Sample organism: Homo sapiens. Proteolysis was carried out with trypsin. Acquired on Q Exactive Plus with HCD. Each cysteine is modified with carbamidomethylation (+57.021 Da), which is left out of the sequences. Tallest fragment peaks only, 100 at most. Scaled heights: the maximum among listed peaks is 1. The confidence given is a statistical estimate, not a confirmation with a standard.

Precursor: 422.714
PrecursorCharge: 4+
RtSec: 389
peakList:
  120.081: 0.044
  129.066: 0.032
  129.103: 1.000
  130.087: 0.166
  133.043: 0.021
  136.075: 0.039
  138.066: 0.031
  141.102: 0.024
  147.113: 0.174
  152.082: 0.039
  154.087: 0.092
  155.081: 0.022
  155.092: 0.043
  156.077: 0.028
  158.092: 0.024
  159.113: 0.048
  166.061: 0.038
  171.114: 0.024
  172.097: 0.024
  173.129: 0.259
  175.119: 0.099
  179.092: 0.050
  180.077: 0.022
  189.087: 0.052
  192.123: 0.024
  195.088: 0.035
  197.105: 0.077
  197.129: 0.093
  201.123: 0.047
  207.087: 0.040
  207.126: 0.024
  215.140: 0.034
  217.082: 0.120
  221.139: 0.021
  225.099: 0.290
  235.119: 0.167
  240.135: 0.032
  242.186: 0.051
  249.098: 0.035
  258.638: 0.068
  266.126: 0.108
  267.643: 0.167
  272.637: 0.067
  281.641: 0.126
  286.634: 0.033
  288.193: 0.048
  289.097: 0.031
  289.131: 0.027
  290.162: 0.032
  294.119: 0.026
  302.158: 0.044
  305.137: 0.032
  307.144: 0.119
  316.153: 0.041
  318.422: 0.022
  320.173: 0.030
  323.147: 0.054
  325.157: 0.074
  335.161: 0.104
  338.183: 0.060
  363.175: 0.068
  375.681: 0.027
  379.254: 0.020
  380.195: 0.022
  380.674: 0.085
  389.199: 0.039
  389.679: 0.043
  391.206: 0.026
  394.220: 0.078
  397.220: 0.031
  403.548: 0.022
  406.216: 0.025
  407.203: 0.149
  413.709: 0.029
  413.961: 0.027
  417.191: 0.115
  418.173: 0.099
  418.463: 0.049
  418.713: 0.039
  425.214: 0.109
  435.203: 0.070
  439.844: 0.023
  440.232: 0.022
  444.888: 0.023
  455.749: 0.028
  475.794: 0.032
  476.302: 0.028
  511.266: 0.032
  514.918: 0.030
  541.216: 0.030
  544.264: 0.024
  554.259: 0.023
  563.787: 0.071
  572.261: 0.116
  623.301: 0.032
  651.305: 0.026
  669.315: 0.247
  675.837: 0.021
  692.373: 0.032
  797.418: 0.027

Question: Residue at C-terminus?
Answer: K, that is, lysine.

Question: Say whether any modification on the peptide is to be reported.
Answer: None.

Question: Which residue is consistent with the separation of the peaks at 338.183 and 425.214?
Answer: The gap is 87.031, which matches serine (S), residue mass 87.032.

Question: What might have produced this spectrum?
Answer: HSISHSELKPHQCK
Assignment confidence: 99%

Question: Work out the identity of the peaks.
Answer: y(1) = 147.113, y(2) = 307.144, y(3) = 435.203, y(4) = 572.261, y(4)(2+) = 286.634, y(5) = 669.315, y(5)(2+) = 335.161, y(7)(2+) = 455.749, y(9)(2+) = 563.787, y(11)(2+) = 675.837, b(2) = 225.099, b(3) = 338.183, b(4) = 425.214, b(5)(2+) = 281.641, b(6)(2+) = 325.157, b(7)(2+) = 389.679, y(1)-18 = 129.103, y(1)-17 = 130.087, y(2)-18 = 289.131, y(3)-18 = 417.191, y(3)-17 = 418.173, y(8)-18(2+) = 511.266, b(2)-18 = 207.087, b(3)-18 = 320.173, b(4)-18 = 407.203, b(5)-18 = 544.264, b(5)-18(2+) = 272.637, b(6)-18(2+) = 316.153, b(7)-18(2+) = 380.674, a(2) = 197.105, a(4) = 397.220, internal PHQ = 363.175, internal LKPH = 476.302, immonium C(cam) = 133.043

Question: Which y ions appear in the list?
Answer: y1, y2, y3, y4, y5, y7, y9 and y11.

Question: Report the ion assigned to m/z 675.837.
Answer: The ion y(11)(2+) accounts for m/z 675.837: the last 11 residues (SHSELKPHQCK), charge 2+.

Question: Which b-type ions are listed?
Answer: b2, b3, b4, b5, b6 and b7.

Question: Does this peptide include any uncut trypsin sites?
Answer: Missed cleavages: none.